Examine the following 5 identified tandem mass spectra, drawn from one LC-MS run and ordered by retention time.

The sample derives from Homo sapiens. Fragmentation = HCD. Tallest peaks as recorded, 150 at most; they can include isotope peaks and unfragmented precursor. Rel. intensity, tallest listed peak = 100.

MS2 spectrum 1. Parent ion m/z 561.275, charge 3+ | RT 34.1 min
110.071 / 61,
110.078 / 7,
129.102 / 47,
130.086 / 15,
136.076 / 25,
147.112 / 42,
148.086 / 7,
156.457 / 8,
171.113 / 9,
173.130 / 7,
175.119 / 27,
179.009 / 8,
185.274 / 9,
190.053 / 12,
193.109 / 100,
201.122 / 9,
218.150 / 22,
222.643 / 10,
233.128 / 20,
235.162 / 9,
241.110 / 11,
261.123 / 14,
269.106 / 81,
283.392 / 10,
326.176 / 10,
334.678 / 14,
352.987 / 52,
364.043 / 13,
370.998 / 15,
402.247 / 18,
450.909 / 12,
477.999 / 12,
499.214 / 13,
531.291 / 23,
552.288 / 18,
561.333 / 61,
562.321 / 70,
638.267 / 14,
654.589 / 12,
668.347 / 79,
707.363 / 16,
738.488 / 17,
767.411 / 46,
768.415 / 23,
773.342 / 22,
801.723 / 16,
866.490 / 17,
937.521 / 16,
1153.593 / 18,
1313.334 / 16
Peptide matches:
  HMPYTDAVVHEVQR (prob. 0.99)
Elemental formula: C73H112N22O22S
Stretches of unproven order: H1-M2, P3-Y4, T5-D6, V12-Q13
Explained peaks:
110.071 → immonium H
136.076 → immonium Y
171.113 → internal AV
175.119 → y(1)
233.128 → internal PY-CO
241.110 → a(2)
261.123 → internal PY
269.106 → b(2)
334.678 → y(5)^2+
402.247 → y(3)
531.291 → y(4)
668.347 → y(5)
707.363 → y(12)^2+
767.411 → y(6)
768.415 → y(6) M+1
866.490 → y(7)
937.521 → y(8)
1153.593 → y(10)

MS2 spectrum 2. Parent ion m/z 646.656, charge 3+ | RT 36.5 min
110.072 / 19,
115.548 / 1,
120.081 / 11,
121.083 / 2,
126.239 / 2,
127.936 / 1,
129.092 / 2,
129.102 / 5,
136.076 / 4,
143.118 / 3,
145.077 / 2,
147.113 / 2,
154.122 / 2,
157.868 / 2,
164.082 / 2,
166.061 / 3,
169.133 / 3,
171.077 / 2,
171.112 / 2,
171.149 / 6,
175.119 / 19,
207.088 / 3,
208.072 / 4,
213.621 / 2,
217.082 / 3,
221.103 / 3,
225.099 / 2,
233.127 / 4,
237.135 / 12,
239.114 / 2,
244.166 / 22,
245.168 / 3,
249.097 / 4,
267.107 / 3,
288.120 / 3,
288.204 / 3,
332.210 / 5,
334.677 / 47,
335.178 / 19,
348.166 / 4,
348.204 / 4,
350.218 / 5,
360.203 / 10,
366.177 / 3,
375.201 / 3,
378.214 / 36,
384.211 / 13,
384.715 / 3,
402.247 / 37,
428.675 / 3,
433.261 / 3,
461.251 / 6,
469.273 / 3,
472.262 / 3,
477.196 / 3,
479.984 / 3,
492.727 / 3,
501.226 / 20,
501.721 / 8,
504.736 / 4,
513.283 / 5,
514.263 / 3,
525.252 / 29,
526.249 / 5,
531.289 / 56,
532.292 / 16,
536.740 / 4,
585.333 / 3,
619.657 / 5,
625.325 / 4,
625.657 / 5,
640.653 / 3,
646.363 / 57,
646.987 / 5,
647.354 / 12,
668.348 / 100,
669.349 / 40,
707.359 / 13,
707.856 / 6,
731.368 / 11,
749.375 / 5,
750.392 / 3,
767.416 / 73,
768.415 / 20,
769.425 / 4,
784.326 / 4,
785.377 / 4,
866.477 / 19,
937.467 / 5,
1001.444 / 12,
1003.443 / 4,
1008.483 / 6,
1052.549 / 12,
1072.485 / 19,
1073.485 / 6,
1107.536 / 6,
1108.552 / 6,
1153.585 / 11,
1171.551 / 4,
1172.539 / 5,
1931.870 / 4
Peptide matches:
  [Carbamyl]-RGHMPYTDAVVHEVQR (prob. 0.90)
Elemental formula: C82H128N28O25S
Protein: Cytochrome P450 2C19 (CYP2C19, P33261)
Location: 342-357
Taxon: Homo sapiens
Stretches of unproven order: R1-M4, P5-Y6, V14-Q15
Explained peaks:
110.072 → immonium H
136.076 → immonium Y
143.118 → internal AV-CO
171.112 → internal AV
175.119 → y(1)
217.082 → internal TD
237.135 → internal VH
239.114 → internal HE-CO
249.097 → internal HE-H2O
267.107 → internal HE
288.120 → internal TDA
334.677 → y(5)^2+
335.178 → y(5)^2+ M+1
348.166 → internal VHE-H2O
366.177 → internal VHE
375.201 → y(6)-H2O^2+
384.211 → y(6)^2+
384.715 → y(6)^2+ M+1
402.247 → y(3)
469.273 → y(8)^2+
477.196 → internal PYTD
501.226 → b(8)^2+
513.283 → y(4)-H2O
514.263 → y(4)-NH3
531.289 → y(4)
532.292 → y(4) M+1
536.740 → b(9)^2+
640.653 → prec-H2O^3+
668.348 → y(5)
669.349 → y(5) M+1
707.359 → y(12)^2+
707.856 → y(12)^2+ M+1
750.392 → y(6)-NH3
767.416 → y(6)
768.415 → y(6) M+1
769.425 → y(6) M+2
866.477 → y(7)
1001.444 → b(8)
1052.549 → y(9)
1153.585 → y(10)
1171.551 → b(10)

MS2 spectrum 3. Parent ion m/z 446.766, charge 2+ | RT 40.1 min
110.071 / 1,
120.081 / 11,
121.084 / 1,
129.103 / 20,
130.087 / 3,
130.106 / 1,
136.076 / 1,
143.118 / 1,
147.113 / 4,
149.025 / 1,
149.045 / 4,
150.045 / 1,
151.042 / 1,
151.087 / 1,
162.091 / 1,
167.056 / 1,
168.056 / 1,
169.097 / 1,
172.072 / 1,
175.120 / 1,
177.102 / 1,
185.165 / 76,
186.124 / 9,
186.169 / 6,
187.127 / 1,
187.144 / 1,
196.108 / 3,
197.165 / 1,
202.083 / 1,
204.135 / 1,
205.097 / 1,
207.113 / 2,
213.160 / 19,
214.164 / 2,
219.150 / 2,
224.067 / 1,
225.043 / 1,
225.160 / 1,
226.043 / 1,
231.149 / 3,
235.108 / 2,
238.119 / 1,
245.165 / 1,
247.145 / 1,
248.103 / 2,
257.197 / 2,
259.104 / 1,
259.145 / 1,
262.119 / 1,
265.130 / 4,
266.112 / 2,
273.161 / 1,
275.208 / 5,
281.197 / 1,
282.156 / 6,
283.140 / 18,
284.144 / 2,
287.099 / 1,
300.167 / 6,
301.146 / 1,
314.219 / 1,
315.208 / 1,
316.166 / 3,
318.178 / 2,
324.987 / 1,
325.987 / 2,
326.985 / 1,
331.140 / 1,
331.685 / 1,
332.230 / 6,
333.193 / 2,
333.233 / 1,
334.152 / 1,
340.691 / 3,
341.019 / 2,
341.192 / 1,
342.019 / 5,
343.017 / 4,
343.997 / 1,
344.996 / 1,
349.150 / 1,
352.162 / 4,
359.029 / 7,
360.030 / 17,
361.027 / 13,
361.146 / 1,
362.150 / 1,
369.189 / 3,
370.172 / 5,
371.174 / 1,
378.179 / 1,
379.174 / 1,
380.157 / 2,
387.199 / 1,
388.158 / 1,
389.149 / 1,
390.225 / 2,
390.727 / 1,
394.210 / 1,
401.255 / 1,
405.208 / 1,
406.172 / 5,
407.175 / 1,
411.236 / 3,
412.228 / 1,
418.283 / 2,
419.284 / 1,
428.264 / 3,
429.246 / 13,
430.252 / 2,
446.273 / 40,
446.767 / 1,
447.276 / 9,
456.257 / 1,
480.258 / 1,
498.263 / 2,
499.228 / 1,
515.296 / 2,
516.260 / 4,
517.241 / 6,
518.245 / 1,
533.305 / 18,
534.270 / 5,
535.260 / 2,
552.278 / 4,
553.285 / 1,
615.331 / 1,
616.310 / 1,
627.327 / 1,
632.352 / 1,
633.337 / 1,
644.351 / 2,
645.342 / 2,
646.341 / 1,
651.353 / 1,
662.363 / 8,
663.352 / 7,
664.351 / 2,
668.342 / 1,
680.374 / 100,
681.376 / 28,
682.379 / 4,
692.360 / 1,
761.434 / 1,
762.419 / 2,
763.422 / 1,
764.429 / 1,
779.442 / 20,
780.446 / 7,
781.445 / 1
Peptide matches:
  IVFSNGKK (prob. 0.99)
Elemental formula: C41H69N11O11
Protein: Cytochrome P450 2C9 (CYP2C9, P11712)
Location: 112-119
Taxon: Homo sapiens
Stretches of unproven order: S4-N5
Explained peaks:
120.081 → immonium F
121.084 → immonium F M+1
129.103 → y(1)-H2O
130.087 → y(1)-NH3
130.106 → y(1)-H2O M+1
147.113 → y(1)
172.072 → internal NG
185.165 → a(2)
186.124 → internal GK
186.169 → a(2) M+1
187.127 → internal GK M+1
202.083 → internal SN
207.113 → internal FS-CO
213.160 → b(2)
214.164 → b(2) M+1
219.150 → internal VF-CO
235.108 → internal FS
247.145 → internal VF
257.197 → y(2)-H2O
259.104 → internal SNG
275.208 → y(2)
300.167 → internal NGK
314.219 → y(3)-H2O
331.140 → internal FSN-H2O
331.685 → y(6)-H2O^2+
332.230 → y(3)
333.233 → y(3) M+1
340.691 → y(6)^2+
341.192 → y(6)^2+ M+1
349.150 → internal FSN
387.199 → internal SNGK
390.225 → y(7)^2+
390.727 → y(7)^2+ M+1
406.172 → internal FSNG
407.175 → internal FSNG M+1
428.264 → y(4)-H2O
429.246 → b(4)-H2O
430.252 → b(4)-H2O M+1
446.767 → prec^2+
515.296 → y(5)-H2O
533.305 → y(5)
662.363 → y(6)-H2O
663.352 → y(6)-NH3
664.351 → y(6)-NH3 M+1
680.374 → y(6)
681.376 → y(6) M+1
682.379 → y(6) M+2
761.434 → y(7)-H2O
762.419 → y(7)-NH3
763.422 → y(7)-NH3 M+1
764.429 → y(7)-NH3 M+2
779.442 → y(7)
780.446 → y(7) M+1
781.445 → y(7) M+2

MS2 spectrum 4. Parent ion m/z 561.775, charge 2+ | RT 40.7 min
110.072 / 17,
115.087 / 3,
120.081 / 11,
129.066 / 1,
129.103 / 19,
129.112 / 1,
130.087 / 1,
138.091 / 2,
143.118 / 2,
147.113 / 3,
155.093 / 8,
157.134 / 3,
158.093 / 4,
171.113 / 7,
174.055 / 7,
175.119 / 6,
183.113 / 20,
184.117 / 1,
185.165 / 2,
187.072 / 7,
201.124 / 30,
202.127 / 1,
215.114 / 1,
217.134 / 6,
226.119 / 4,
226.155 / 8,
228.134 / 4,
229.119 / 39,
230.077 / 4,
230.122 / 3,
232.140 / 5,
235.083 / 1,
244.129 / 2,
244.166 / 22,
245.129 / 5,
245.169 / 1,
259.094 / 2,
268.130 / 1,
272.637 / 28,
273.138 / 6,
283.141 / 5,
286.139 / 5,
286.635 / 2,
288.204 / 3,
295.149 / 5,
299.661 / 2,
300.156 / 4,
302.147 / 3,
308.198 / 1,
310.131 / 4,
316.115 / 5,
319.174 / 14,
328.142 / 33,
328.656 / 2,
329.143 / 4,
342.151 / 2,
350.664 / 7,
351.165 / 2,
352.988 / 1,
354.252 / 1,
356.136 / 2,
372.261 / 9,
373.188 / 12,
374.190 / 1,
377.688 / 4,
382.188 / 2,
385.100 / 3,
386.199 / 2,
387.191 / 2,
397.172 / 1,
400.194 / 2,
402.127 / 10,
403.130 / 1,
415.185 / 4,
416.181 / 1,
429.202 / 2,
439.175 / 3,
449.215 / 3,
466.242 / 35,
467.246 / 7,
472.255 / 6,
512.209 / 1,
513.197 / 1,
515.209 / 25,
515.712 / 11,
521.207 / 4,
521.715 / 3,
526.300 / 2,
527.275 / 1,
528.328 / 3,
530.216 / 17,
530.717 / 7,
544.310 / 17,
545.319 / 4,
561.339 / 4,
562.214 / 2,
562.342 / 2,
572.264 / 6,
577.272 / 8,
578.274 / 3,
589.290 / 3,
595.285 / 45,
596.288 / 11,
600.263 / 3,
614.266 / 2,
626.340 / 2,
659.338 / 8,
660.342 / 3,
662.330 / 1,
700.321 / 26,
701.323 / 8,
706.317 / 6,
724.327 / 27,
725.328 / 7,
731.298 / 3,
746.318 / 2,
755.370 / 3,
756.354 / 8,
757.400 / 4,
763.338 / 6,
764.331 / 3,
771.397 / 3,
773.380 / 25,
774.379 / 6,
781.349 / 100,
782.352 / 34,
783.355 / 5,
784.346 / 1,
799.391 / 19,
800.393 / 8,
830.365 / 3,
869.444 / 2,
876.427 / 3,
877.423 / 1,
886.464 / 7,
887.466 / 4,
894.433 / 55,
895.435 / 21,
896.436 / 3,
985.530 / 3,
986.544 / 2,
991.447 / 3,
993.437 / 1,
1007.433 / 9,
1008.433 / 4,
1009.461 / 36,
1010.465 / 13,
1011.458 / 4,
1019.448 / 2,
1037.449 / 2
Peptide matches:
  IDLGEEFSGR (prob. 0.99)
Elemental formula: C48H75N13O18
Stretches of unproven order: none
Explained peaks:
120.081 → immonium F
129.112 → immonium R
143.118 → internal LG-CO
158.093 → y(1)-NH3
171.113 → internal LG
175.119 → y(1)
187.072 → internal GE
201.124 → a(2)
202.127 → a(2) M+1
215.114 → y(2)-NH3
229.119 → b(2)
230.122 → b(2) M+1
232.140 → y(2)
259.094 → internal EE
286.139 → internal DLG
300.156 → internal LGE
302.147 → y(3)-NH3
316.115 → internal GEE
319.174 → y(3)
415.185 → internal DLGE
429.202 → internal LGEE
449.215 → y(4)-NH3
466.242 → y(4)
467.246 → y(4) M+1
577.272 → y(5)-H2O
578.274 → y(5)-H2O M+1
595.285 → y(5)
596.288 → y(5) M+1
706.317 → y(6)-H2O
724.327 → y(6)
725.328 → y(6) M+1
763.338 → y(7)-H2O
781.349 → y(7)
782.352 → y(7) M+1
783.355 → y(7) M+2
876.427 → y(8)-H2O
877.423 → y(8)-H2O M+1
894.433 → y(8)
895.435 → y(8) M+1
896.436 → y(8) M+2
991.447 → y(9)-H2O
1009.461 → y(9)
1010.465 → y(9) M+1

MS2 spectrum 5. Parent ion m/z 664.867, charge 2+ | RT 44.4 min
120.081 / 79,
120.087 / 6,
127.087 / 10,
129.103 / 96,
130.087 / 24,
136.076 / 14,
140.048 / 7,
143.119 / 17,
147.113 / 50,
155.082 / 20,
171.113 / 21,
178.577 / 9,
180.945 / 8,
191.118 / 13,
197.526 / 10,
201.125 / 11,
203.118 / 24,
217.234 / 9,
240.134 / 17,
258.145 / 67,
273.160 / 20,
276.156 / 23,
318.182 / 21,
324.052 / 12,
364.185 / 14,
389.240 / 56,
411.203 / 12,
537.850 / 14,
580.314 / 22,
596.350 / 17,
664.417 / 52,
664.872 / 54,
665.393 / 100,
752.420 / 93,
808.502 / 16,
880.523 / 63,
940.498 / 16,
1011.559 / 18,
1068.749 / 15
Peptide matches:
  VAFMKSYILEK (prob. 0.99)
Elemental formula: C63H101N13O16S
Protein: Cytochrome P450 2C9 (CYP2C9, P11712)
Location: 237-247
Taxon: Homo sapiens
Stretches of unproven order: V1-A2, S6-I8
Explained peaks:
120.081 → immonium F
129.103 → y(1)-H2O
130.087 → y(1)-NH3
136.076 → immonium Y
143.119 → a(2)
147.113 → y(1)
171.113 → b(2)
258.145 → y(2)-H2O
276.156 → y(2)
318.182 → b(3)
364.185 → internal SYI
389.240 → y(3)
664.872 → prec^2+
752.420 → y(6)
880.523 → y(7)
940.498 → b(8)
1011.559 → y(8)